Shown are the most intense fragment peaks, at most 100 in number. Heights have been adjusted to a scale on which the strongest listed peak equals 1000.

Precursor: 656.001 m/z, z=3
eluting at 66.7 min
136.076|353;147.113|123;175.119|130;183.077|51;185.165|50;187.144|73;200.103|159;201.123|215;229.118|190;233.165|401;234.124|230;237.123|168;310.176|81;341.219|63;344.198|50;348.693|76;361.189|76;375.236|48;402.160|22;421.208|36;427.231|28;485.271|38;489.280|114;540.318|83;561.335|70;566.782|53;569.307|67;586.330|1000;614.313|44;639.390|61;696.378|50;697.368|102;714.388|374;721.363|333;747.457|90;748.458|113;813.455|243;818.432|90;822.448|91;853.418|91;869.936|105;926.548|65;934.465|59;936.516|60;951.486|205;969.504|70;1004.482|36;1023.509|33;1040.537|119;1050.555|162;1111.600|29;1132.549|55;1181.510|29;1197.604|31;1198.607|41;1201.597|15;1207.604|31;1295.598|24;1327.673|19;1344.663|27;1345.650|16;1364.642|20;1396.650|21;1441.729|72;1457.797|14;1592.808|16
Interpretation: FITYPFDQNRFVQYK
Assignment confidence: 90%
Alternatives: none close
Modifications: none
Molecular formula: C95H132N22O24
Calculated monoisotopic mass: 1964.9785 Da
Explained intensity: 23%
Bonds covered: 6 of 14
Species: Mus musculus
Measured neutral mass: 1964.981 Da
Fragment annotation: {"immonium Y": 136.076, "y1": 147.113, "a2": 233.165, "y2": 310.176, "b3-H2O": 344.198, "y3-NH3": 421.208, "y11(2+)": 721.363, "y13(2+)": 853.418, "y9": 1197.604, "y9+i": 1198.607, "y10": 1344.663, "y11": 1441.729}
Further peaks fit a co-eluting peptide: NFVENFSVISR (2+, m/z 656.34): y1 175.119, b3 361.189, y3 375.236, y5 561.335, y7 822.448, y8 951.486, y9 1050.555

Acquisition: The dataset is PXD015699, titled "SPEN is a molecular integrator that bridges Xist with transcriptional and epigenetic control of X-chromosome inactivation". Origin (species): Mus musculus. Sample details: material: nuclear extract; extract: GFP-trap immunoprecipitate. Digestion: trypsin. Mass spectrometer: Q Exactive HF-X. Fragmentation method: HCD.